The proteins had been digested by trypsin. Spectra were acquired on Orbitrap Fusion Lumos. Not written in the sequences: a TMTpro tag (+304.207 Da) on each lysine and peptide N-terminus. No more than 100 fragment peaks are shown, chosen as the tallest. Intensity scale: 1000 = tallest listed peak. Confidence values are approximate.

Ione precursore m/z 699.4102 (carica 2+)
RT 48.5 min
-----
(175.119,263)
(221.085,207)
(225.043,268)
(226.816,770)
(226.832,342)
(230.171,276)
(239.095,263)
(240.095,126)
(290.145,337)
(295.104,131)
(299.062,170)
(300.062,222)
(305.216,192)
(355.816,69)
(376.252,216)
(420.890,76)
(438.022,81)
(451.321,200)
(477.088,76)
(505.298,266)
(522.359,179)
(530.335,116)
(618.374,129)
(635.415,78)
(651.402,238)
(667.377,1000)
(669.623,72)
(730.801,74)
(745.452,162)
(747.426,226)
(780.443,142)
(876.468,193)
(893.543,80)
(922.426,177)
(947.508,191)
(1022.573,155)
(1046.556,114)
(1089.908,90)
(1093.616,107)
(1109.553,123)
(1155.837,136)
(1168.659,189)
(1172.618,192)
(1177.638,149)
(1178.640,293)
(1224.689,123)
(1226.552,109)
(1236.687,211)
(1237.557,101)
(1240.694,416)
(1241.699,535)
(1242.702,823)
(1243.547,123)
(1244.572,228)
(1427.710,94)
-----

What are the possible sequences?
AELEQ(+0.98)AK
Match confidence: very high, 99%

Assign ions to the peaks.
451.321 y1; 522.359 y2; 651.402 y3; 780.443 y4; 893.543 y5; 1022.573 y6; 376.252 b1; 505.298 b2; 618.374 b3; 747.426 b4; 876.468 b5; 947.508 b6; 305.216 intact tag

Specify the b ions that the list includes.
b1, b2, b3, b4, b5 and b6.

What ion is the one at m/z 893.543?
Peak m/z 893.543 -> y5: the last 5 residues (LEQAK), charge 1+.